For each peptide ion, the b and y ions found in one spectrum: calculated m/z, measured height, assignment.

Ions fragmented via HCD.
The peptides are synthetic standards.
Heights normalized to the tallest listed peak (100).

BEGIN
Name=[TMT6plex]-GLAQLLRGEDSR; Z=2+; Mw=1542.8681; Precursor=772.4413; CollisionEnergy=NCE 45
Peak m/z,intensity,Ion
262.151,100.0,y2
599.371,70.0,b4
175.119,40.0,y1
471.313,38.0,b3
287.192,37.0,b1
400.276,34.0,b2
712.456,29.0,b5
563.242,11.0,y5
825.540,11.0,b6
377.178,8.0,y3
1282.732,8.0,b10
641.869,7.0,b10++
491.324,3.0,b7++
1167.705,3.0,b9
END

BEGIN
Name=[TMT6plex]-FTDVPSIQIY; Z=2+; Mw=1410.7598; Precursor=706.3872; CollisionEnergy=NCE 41
Peak m/z,intensity,Ion
593.313,100.0,b3
692.382,62.0,b4
876.466,29.0,b6
989.551,6.0,b7
182.081,5.0,y1
377.239,5.0,b1
789.434,5.0,b5
478.286,4.0,b2
295.165,2.0,y2
1117.609,2.0,b8
END

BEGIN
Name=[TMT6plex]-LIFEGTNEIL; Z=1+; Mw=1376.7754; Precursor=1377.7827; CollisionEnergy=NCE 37
Peak m/z,intensity,Ion
343.254,100.0,b1
456.338,80.0,b2
732.449,41.0,b4
603.407,40.0,b3
1004.561,26.0,b7
1133.604,26.0,b8
789.471,23.0,b5
890.518,12.0,b6
END

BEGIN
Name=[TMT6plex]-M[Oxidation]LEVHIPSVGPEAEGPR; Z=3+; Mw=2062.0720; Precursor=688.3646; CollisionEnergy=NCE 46
Peak m/z,intensity,Ion
619.332,100.0,b3
718.401,52.0,b4
329.193,44.0,y3
1095.543,32.0,y11
812.390,23.0,y8
529.273,22.0,y5
490.290,21.0,b2
377.206,20.0,b1
175.119,15.0,y1
998.490,13.0,y10
755.368,11.0,y7
911.458,9.0,y9
272.172,6.0,y2
428.233,4.0,b5++
458.236,4.0,y4
658.315,4.0,y6
855.460,4.0,b5
703.389,1.0,b11++
END

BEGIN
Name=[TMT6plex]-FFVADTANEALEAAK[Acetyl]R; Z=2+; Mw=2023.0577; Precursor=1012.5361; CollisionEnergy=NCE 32
Peak m/z,intensity,Ion
377.239,100.0,b1
524.307,70.0,b2
623.375,53.0,b3
175.119,48.0,y1
809.440,45.0,b5
487.299,41.0,y4
1215.633,24.0,y11
694.413,20.0,b4
800.462,14.0,y7
416.262,11.0,y3
616.341,11.0,y5
910.487,11.0,b6
1401.697,8.0,y13
729.425,7.0,y6
1043.548,7.0,y9
345.224,6.0,y2
1114.585,6.0,y10
1095.567,5.0,b8
END